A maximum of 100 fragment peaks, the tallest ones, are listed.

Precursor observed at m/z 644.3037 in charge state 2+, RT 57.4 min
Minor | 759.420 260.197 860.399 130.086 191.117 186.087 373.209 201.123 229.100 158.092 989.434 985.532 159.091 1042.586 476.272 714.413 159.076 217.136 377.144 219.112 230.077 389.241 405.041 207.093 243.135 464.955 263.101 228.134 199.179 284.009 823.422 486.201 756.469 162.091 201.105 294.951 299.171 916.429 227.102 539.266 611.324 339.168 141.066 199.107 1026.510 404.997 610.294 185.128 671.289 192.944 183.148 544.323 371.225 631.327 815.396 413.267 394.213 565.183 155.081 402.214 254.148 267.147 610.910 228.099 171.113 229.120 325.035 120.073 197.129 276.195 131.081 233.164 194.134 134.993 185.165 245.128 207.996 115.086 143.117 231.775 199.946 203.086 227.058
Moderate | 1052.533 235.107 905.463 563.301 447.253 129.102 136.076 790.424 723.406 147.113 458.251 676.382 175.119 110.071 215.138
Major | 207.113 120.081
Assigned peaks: {"y1 +K": 147.113, "y2 +L": 260.197, "y3 +E": 389.241, "y4 +S": 476.272, "y5 +S": 563.301, "y6 +I": 676.382, "y7 +N": 790.424, "y8 +D": 905.463, "y9 +F": 1052.533, "b2 +SF": 235.107, "y1-H2O": 129.102, "y1-NH3": 130.086, "y3-H2O": 371.225, "a2": 207.113, "internal IS": 201.123, "internal EL-CO": 215.138, "internal NI": 228.134, "internal DN": 230.077, "internal EL": 243.135, "internal FD": 263.101, "internal FDN": 377.144, "immonium F": 120.081}
Likeliest peptide: SFFDNISSELK as its M+1 isotope
Estimated probability: 0.90
Close rivals: none close
Modifications: none | Share of listed intensity explained: 56% | Protein: Protein LSM14 homolog B (LSM14B, Q9BX40) | Protein positions: 317-327 | Order not fixed by the main ion series: S1-F2

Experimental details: The analysed material came from Homo sapiens. Protein cleavage by trypsin. Ion dissociation was performed by HCD.